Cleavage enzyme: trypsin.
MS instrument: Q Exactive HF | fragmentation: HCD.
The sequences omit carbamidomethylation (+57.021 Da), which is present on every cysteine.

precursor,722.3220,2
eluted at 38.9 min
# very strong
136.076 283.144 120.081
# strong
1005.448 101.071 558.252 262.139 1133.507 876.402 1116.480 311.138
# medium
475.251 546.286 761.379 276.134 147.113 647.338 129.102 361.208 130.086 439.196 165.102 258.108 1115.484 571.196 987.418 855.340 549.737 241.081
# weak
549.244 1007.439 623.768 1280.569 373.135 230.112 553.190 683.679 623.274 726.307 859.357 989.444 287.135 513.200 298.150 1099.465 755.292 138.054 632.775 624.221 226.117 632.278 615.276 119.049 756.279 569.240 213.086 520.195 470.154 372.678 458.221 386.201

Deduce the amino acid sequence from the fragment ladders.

The precursor at m/z 722.3220 with charge 2+ has a neutral mass of 1442.629 Da.

y ions: C-terminus first, starting mass water plus a proton (19.018):
y1 147.113: +128.095 = K
y2 262.139: +115.026 = D
y3 361.208: +99.069 = V
y4 475.251: +114.043 = N
y5 546.286: +71.035 = A
y6 647.338: +101.052 = T
y7 761.379: +114.041 = N
y8 876.402: +115.023 = D
y9 1005.448: +129.046 = E
y10 1133.507: +128.059 = Q
y11 1280.569: +147.062 = F
Remaining mass between the last y ion and MH+: 163.07 = Y

b-ion series, N-terminus onward, starting at 1.007 (a proton):
b2 311.138: +310.131 = possibly F + Y
b3 439.196: +128.058 = Q

The matched sequence, YFQEDNTANVDK, has a theoretical mass of 1442.631 Da.

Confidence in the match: very high
Marked peaks: 147.11 is y1 +K | 262.14 is y2 +D | 361.21 is y3 +V | 475.25 is y4 +N | 546.29 is y5 +A | 647.34 is y6 +T | 761.38 is y7 +N | 876.40 is y8 +D | 1005.45 is y9 +E | 1133.51 is y10 +Q | 1280.57 is y11 +F | 311.14 is b2 +YF | 439.20 is b3 +Q | 129.10 is y1-H2O | 130.09 is y1-NH3 | 458.22 is y4-NH3 | 372.68 is y7-NH3++ | 1115.48 is y10-H2O | 1116.48 is y10-NH3 | 558.25 is y10-H2O++ | 632.28 is y11-NH3++ | 283.14 is a2 | 230.11 is internal-QE-CO | 258.11 is internal-QE | 276.13 is internal-FQ | 287.14 is internal-NTA | 373.14 is internal-QED | 386.20 is internal-TANV | 101.07 is imm(Q) | 120.08 is imm(F) | 136.08 is imm(Y) | 632.78 is y11-NH3++ M+1